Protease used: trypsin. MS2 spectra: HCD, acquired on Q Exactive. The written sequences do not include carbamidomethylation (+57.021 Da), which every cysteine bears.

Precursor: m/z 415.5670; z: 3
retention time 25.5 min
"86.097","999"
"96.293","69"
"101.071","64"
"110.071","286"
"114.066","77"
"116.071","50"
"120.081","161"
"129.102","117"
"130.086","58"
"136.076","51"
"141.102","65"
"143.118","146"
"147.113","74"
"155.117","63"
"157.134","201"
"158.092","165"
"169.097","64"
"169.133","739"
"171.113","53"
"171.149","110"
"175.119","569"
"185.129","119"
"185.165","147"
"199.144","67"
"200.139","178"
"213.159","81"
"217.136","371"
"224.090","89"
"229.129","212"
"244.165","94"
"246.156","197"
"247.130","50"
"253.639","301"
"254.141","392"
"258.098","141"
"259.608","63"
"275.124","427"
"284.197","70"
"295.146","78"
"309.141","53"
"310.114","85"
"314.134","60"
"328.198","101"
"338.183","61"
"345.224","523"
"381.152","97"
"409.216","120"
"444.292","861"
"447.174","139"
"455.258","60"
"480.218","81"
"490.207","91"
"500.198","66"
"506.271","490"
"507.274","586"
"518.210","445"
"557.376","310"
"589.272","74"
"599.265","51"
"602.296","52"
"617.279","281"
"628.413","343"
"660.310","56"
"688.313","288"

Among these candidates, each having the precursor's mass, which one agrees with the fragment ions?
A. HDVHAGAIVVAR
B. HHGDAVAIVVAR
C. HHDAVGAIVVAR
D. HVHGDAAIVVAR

HHGDAVAIVVAR, option B.

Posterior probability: 99%
Fragment assignments: 86.097 is imm. L/I, 444.292 is y4, 175.119 is y1, 345.224 is y3, 518.210 is b5, 275.124 is b2, 628.413 is y6, 557.376 is y5, 688.313 is b7, 110.071 is imm. H, 617.279 is b6, 229.129 is y2-NH3, 157.134 is int AI-CO, 246.156 is y2, 158.092 is y1-NH3, 185.165 is int IV-CO, 143.118 is int AV-CO, 447.174 is b4, 185.129 is int AI, 171.149 is int VV-CO, 328.198 is y3-NH3, 381.152 is int HGDA, 224.090 is b4²⁺, 310.114 is int HGD, 213.159 is int IV, 284.197 is int VAI, 199.144 is int VV, 500.198 is b5-H2O, 259.608 is b5²⁺, 314.134 is b3-H2O, 309.141 is b6²⁺, 171.113 is int AV, 599.265 is b6-H2O, 247.130 is a2